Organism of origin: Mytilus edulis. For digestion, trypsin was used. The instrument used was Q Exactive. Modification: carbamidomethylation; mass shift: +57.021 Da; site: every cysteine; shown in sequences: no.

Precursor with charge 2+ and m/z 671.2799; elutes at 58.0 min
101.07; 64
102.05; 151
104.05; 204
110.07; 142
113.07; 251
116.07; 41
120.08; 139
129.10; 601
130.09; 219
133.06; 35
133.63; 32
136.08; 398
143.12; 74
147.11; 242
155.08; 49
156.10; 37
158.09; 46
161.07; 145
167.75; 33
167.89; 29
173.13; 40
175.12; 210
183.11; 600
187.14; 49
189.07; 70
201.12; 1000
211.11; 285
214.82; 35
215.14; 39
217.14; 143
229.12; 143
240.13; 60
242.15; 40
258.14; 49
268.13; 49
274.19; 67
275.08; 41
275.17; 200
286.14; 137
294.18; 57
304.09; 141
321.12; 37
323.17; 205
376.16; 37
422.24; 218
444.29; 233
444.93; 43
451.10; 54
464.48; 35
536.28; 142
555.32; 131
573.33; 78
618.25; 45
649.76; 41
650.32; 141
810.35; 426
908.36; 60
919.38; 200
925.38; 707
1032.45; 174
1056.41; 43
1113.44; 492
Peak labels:
* 147.11 = y1
* 275.17 = y3
* 422.24 = y4
* 536.28 = y5
* 650.32 = y6
* 810.35 = y7
* 925.38 = y8
* 1056.41 = y9
* 1113.44 = y10
* 229.12 = b2
* 286.14 = b3
* 129.10 = y1-H2O
* 130.09 = y1-NH3
* 908.36 = y8-NH3
* 211.11 = b2-H2O
* 268.13 = b3-H2O
* 102.05 = a1
* 201.12 = a2
* 258.14 = a3
* 161.07 = internal-GM-CO
* 189.07 = internal-GM
* 275.08 = internal-CN
* 304.09 = internal-GMD
* 104.05 = immonium M
* 120.08 = immonium F
Candidate peptides:
* EVGMDCNNFGAK	high
Chemical formula: C54H84N16O20S2 | Precursor error: -2.7 ppm | Matched intensity: 61% | Bonds covered: 9 of 11 | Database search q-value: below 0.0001 | Observed mass: 1340.545 Da | Residues whose order the peaks leave open: E1-V2, G10-A11